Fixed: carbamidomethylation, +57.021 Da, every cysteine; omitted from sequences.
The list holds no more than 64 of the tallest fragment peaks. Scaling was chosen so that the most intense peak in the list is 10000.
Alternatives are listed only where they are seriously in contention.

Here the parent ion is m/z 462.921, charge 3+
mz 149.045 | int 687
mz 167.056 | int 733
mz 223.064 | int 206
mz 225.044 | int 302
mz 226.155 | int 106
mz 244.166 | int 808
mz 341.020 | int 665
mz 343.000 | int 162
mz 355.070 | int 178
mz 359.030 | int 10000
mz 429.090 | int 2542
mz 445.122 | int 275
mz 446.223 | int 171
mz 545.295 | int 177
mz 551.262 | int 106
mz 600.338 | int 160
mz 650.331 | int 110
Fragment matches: 244.166: y2, 545.295: y5, 446.223: y4, 600.338: b6, 226.155: y2-18
Suggested sequence: KATLADELVSDPK
Posterior probability: 90%
Molecular formula: C60H103N15O22; Bond coverage: 4 of 12; Precursor neutral mass: 1385.741 Da; Order not shown by the fragments: K1-D6, E7-L8, S10-D11, P12-K13

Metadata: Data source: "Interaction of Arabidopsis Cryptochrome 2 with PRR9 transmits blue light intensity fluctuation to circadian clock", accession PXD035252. The specimen is from Arabidopsis thaliana. The study asks how blue light intensity reaches the Arabidopsis circadian clock, showing that CRY2 binds the clock protein PRR9 and limits its phosphorylation. Immunoprecipitation-mass spectrometry of PRR9-GFP from blue-light-exposed transgenic seedlings, in biological replicates, was used to map in vivo PRR9 phosphorylation sites. Sample conditions: genotype: PRR9:PRR9-GFP transgenic; material: seedlings; treatment: blue light 40 µmol m-2 s-1; time: 5 h blue light from ZT0 (ZT5); medium: MS medium with 3% sucrose; extract: GFP-Trap immunoprecipitation of PRR9-GFP, on-bead trypsin digest. Protein digestion was performed with trypsin. Spectra were acquired by HCD fragmentation; the instrument was Orbitrap Fusion Lumos.